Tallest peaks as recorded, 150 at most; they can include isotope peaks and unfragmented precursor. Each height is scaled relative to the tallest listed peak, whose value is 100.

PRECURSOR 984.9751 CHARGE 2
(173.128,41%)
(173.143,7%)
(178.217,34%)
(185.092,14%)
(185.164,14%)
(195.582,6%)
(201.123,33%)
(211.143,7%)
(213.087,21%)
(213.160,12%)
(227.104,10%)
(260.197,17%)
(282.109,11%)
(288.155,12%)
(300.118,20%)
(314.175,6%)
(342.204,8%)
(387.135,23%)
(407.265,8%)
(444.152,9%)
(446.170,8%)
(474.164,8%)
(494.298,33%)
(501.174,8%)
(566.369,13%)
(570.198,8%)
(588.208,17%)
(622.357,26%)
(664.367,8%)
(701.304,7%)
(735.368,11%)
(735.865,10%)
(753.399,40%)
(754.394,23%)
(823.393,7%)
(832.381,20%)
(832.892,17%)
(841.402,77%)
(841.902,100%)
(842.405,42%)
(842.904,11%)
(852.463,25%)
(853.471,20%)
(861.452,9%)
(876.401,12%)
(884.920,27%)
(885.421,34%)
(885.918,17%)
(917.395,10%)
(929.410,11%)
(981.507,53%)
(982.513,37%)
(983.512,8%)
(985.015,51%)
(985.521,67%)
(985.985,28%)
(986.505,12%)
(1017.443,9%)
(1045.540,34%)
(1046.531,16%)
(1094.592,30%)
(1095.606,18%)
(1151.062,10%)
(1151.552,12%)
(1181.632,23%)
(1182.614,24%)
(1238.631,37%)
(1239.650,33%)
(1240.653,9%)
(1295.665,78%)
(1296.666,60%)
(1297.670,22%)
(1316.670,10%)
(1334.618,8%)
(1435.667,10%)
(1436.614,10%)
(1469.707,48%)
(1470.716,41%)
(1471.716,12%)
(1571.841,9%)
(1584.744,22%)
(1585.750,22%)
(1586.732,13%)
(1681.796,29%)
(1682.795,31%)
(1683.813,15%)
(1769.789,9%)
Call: SLSPDC(pam)GGSIEVMQSFLK
Confidence in the match: fairly confident, 90%
Chemical formula: C84H137N21O29S2
Calculated mass: 1967.9332 Da
Precursor error: +1.2 ppm
Backbone bonds with an ion: 15 of 17
Protein's organism: Homo sapiens
Measured neutral mass: 1967.936 Da
Residues whose order the peaks leave open: S1-L2, L17-K18
Fragment assignments:
260.20  y2
407.27  y3
494.30  y4
622.36  y5
753.40  y6
852.46  y7
981.51  y8
1094.59  y9
1181.63  y10
1238.63  y11
1295.67  y12
1469.71  y13
735.37  y13²⁺
1584.74  y14
1681.80  y15
841.40  y15²⁺
884.92  y16²⁺
201.12  b2
288.16  b3
832.89  y15-NH3²⁺
876.40  y16-NH3²⁺
173.13  a2
185.09  int(SP)
213.09  int(PD)
282.11  int(SPD-H2O)
300.12  int(SPD)
342.20  int(IEV)
387.14  int(PDC(pam))
444.15  int(PDC(pam)G)
474.16  int(SPDC(pam))
501.17  int(PDC(pam)GG)
588.21  int(PDC(pam)GGS)
735.87  y13²⁺ iso1
841.90  y15²⁺ iso1
842.41  y15²⁺ iso2
842.90  y15²⁺ iso3
853.47  y7 iso1
885.42  y16²⁺ iso1
885.92  y16²⁺ iso2
982.51  y8 iso1
983.51  y8 iso2
1296.67  y12 iso1
1297.67  y12 iso2
1470.72  y13 iso1
1471.72  y13 iso2
1585.75  y14 iso1
1682.80  y15 iso1

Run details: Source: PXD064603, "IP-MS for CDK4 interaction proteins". The sample analysed here came from Homo sapiens. HEK-293T cells transfected with Flag-CDK4 or Flag empty vector for 48 h, NP-40 lysis, Flag M2-agarose immunoprecipitation, SDS-PAGE, in-gel digestion; Orbitrap Fusion Lumos LC-MS/MS. Sample details: strain: HEK-293T; material: cells; genotype: Flag empty vector; treatment: anti-Flag immunoprecipitation; time: 48 h after transfection; extract: Flag M2-agarose pull-down, SDS-PAGE. Enzymatic digestion was performed using trypsin. Instrument: Orbitrap Fusion Lumos; fragmentation: HCD.